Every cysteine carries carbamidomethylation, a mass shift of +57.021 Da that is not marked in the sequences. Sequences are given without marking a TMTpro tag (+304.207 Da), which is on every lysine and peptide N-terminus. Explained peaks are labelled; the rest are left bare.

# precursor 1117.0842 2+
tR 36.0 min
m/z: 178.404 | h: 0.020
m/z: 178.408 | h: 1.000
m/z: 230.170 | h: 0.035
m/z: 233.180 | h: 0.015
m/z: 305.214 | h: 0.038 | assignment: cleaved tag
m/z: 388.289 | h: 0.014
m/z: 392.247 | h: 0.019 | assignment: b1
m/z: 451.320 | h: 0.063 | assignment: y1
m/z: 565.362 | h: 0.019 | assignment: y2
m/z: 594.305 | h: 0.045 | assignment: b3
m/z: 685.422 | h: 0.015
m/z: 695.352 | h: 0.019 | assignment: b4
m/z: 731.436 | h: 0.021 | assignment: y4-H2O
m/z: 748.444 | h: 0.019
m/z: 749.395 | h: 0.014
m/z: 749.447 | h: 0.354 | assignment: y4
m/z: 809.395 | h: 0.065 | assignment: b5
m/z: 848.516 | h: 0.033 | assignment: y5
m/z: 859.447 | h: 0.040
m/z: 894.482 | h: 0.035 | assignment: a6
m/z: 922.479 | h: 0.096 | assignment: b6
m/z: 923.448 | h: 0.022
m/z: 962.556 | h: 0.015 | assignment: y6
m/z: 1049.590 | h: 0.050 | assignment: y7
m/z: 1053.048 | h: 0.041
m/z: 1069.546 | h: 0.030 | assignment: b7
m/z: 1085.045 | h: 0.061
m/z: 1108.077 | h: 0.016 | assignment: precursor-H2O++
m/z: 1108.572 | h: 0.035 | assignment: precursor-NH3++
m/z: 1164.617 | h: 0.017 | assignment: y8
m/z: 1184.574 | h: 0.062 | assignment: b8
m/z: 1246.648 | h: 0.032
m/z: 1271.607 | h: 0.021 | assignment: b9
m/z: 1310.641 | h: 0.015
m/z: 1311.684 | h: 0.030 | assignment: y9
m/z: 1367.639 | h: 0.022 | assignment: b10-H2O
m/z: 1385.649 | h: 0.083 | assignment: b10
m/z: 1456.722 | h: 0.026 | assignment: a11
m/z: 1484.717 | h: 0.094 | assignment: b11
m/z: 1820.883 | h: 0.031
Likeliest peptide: SSDTNIFDSNVPSNK
Confidence in the match: 99%
Next best: nothing close
Molecular formula: C83[13C]14H155N21[15N]4O34; Theoretical neutral mass: 2232.1519 Da; Precursor mass error: +0.9 ppm; Intensity explained: 49%; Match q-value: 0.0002; From protein: Zinc finger CCCH domain-containing protein 14 (ZC3H14, Q6PJT7); Residues: 85-99; Taxon: Homo sapiens; Order not shown by the fragments: S2-D3, P12-S13

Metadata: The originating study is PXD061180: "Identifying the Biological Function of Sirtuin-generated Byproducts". Sample species: Homo sapiens. The sample: strain: HCT116; material: cell lysate; extract: soluble fraction after 48-58 °C heat gradient; multiplexed treatments: water control, O-acetyl-ADP-ribose, ADP-ribose, nicotinamide, NAD, AMP (1 mM each). Digestion of the proteins employed trypsin. Instrument: Orbitrap Fusion Lumos, HCD.